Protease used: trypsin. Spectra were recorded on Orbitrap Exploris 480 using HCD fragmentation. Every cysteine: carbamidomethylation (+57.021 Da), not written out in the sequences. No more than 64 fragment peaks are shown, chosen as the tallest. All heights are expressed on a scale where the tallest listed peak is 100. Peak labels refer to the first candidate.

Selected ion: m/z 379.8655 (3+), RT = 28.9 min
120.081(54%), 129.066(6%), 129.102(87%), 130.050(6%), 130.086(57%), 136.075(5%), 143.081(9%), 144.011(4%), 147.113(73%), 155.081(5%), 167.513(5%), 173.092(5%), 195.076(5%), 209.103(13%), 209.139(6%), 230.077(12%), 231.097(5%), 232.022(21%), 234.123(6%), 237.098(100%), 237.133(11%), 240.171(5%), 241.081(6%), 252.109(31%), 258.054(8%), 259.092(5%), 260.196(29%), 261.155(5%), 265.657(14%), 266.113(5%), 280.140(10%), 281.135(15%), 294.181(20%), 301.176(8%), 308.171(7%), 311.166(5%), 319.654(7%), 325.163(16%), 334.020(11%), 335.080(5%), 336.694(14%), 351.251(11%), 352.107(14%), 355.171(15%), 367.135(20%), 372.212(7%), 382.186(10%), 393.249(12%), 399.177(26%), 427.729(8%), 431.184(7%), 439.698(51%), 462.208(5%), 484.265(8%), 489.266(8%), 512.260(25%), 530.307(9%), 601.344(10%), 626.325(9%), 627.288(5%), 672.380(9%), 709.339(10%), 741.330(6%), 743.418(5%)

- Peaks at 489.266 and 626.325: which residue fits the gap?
  The gap comes to 137.059. The residue that fits is histidine (H), residue mass 137.059.

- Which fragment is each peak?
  {"129.10": "y1-H2O", "147.11": "y1", "130.09": "y1-NH3", "120.08": "imm F", "439.70": "b7(2+)", "252.11": "b2", "260.20": "y2", "399.18": "b3", "512.26": "b4", "367.14": "HND internal", "325.16": "b5(2+)", "382.19": "b6(2+)", "626.33": "y5", "489.27": "y4", "484.27": "a4", "431.18": "b7-NH3(2+)"}

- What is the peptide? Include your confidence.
  HNFIHNDIK [almost certain, 99%]

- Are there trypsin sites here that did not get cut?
  None.

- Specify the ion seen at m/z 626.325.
  Peak at m/z 626.325, assigned y5: the last 5 residues (HNDIK), charge 1+.

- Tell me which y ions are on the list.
  y1, y2, y4 and y5.